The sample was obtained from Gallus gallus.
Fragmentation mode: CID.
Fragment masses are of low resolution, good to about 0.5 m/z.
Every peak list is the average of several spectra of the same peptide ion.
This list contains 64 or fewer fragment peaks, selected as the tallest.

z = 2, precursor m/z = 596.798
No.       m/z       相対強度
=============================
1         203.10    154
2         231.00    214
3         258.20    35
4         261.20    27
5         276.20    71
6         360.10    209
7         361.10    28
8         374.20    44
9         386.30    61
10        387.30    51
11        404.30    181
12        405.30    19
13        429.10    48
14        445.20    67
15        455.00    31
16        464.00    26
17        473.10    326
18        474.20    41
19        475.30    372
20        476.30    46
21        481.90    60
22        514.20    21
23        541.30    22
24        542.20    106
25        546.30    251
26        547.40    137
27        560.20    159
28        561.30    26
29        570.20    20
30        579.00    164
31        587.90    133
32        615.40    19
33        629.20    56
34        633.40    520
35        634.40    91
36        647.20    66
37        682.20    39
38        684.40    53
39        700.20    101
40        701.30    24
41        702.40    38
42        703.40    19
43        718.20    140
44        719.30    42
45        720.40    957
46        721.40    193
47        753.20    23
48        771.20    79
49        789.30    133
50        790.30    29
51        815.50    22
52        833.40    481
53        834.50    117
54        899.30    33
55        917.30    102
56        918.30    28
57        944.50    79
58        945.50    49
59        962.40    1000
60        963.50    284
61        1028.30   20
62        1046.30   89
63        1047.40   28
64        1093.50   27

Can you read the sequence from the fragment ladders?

In neutral form, the 2+ precursor at m/z 596.798 has a mass of 1191.581 Da.

y ions read from the C-terminal end; the starting point is water plus a proton (19.018):
y2 276.20: +257.18 = a gap that fits A + W, or E + K/Q, or R + T (order open)
y3 404.30: +128.10 = K/Q
y4 475.30: +71.00 = A
y5 546.30: +71.00 = A
y6 633.40: +87.10 = S
y7 720.40: +87.00 = S
y8 833.40: +113.00 = L/I
y9 962.40: +129.00 = E
y10 1093.50: +131.10 = M
What remains between the final y ion and the whole peptide (MH+)? 99.09 = V

Here is the b series, read from the N-terminus and starting from a proton (1.007):
b2 231.00: +229.99 = a gap that fits D + D, or E + T, or M + V (order open)
b3 360.10: +129.10 = E
b4 473.10: +113.00 = L/I
b5 560.20: +87.10 = S
b6 647.20: +87.00 = S
b7 718.20: +71.00 = A
b8 789.30: +71.10 = A
b9 917.30: +128.00 = K/Q
b10 1046.30: +129.00 = E
Between the last b ion and the whole peptide (MH+ - H2O): 128.28 = K/Q

The peptide that matches is VMELSSAAQEK, with a calculated mass of 1191.581 Da. These steps cannot tell L from I or K from Q.

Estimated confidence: 0.99
Ion assignments:
276.20  y2
404.30  y3
475.30  y4
546.30  y5
633.40  y6
720.40  y7
833.40  y8
962.40  y9
481.90  y9^2
1093.50  y10
231.00  b2
360.10  b3
473.10  b4
560.20  b5
647.20  b6
718.20  b7
789.30  b8
917.30  b9
1046.30  b10
258.20  y2-18
702.40  y7-18
815.50  y8-18
944.50  y9-18
542.20  b5-18
629.20  b6-18
700.20  b7-18
771.20  b8-18
899.30  b9-18
1028.30  b10-18
203.10  a2
445.20  a4
587.90  precursor-18^2
361.10  b3 13C
405.30  y3 13C
474.20  b4 13C
476.30  y4 13C
561.30  b5 13C
634.40  y6 13C
701.30  b7-18 13C
719.30  b7 13C
721.40  y7 13C
790.30  b8 13C
834.50  y8 13C
918.30  b9 13C
963.50  y9 13C
1047.40  b10 13C